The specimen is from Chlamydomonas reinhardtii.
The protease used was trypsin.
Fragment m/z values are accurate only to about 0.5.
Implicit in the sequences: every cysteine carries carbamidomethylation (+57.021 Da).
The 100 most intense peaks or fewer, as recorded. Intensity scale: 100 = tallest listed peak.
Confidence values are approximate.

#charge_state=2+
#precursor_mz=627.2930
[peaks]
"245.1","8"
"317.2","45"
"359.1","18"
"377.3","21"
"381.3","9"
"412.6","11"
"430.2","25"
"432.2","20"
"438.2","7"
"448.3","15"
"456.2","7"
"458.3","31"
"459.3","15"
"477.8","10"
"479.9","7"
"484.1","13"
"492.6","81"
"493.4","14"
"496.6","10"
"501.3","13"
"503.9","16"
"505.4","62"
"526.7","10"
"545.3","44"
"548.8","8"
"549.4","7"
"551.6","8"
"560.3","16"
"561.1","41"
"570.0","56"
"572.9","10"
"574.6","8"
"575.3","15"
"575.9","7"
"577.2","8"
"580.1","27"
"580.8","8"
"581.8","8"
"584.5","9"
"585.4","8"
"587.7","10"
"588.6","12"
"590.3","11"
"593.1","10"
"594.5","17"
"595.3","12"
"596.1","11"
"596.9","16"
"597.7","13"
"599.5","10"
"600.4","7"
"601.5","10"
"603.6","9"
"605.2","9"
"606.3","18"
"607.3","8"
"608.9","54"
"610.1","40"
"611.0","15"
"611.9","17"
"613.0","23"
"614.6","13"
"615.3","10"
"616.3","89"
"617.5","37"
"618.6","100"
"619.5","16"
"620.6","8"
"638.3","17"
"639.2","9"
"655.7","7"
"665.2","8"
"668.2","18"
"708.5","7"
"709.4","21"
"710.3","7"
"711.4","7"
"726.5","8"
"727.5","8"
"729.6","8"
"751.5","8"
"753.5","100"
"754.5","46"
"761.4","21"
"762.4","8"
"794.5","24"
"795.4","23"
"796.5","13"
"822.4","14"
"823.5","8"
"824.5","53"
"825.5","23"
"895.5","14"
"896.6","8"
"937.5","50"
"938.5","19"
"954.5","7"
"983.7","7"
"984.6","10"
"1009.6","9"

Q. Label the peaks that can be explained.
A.
y3 317.2
y4 432.2
y5 545.3
y6 616.3
y7 753.5
y7 2+ 377.3
y8 824.5
y9 895.5
y9 2+ 448.3
y10 1009.6
y10 2+ 505.4
y11 2+ 570.0
b2 245.1
b3 359.1
b4 430.2
b5 501.3
b6 638.3
b7 709.4
b8 822.4
b9 937.5
parent-H2O 2+ 618.6
y6 iso1 617.5
b6 iso1 639.2
b7 iso1 710.3
y7 iso1 754.5
b8 iso1 823.5
y8 iso1 825.5
y9 iso1 896.6
b9 iso1 938.5

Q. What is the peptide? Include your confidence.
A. DENAAHALDAAR
How sure: 99%

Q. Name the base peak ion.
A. The ion at m/z 618.6 is parent-H2O 2+, corresponding to the whole peptide after loss of water.

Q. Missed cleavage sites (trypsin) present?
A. None.

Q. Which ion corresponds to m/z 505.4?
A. What appears at m/z 505.4 is y10 2+, namely the last 10 residues (NAAHALDAAR), charge 2+.

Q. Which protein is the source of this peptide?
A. Uncharacterized protein (CHLRE_06g252850v5, A0A2K3DM22), residues 13 to 24 (not unique: other genes encoding it, 2).